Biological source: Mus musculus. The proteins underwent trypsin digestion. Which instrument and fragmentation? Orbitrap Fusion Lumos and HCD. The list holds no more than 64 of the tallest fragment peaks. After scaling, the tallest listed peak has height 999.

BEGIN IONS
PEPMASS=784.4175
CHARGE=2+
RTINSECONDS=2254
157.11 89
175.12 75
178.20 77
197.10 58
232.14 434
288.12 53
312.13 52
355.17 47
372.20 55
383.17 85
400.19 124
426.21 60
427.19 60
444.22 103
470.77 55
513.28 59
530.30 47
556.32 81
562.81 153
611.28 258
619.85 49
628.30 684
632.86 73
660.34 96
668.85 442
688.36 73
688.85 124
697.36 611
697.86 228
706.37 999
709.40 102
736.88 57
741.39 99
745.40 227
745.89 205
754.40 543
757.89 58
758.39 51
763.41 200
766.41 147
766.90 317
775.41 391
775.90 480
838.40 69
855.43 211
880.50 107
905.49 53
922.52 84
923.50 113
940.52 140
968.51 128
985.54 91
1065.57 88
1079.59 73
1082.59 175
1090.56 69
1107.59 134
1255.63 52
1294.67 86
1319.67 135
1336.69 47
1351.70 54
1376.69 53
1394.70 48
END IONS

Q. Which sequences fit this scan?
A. RGGELDINLRPDGR - confident

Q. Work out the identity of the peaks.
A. 157.11 y1-18, 175.12 y1, 197.10 b2-17, 232.14 y2, 372.20 a4, 383.17 b4-17, 400.19 b4, 426.21 y4-18, 427.19 y4-17, 444.22 y4, 470.77 y8^2+, 513.28 b5, 562.81 b10^2+, 611.28 b6-17, 628.30 b6, 660.34 b12-17^2+, 668.85 b12^2+, 688.36 b13-18^2+, 688.85 b13-17^2+, 697.36 b13^2+, 697.86 y13-17^2+, 706.37 y13^2+, 741.39 b7, 775.41 prec-18^2+, 775.90 prec-17^2+, 838.40 b8-17, 855.43 b8, 922.52 y8-18, 923.50 y8-17, 940.52 a9, 968.51 b9, 1107.59 b10-17, 1319.67 b12-17, 1336.69 b12, 1376.69 b13-17, 1394.70 y13-17

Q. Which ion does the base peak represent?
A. m/z 706.37 is identified as y13^2+, representing the last 13 residues (GGELDINLRPDGR), charge 2+.

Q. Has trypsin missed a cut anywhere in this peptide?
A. 1 found, after R1.

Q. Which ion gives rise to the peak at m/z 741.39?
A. The ion b7 gives the peak at m/z 741.39; it corresponds to the first 7 residues (RGGELDI), charge 1+.

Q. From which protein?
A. Phenazine biosynthesis-like domain-containing protein 2 (Pbld2, Q9CXN7), residues 258 to 271.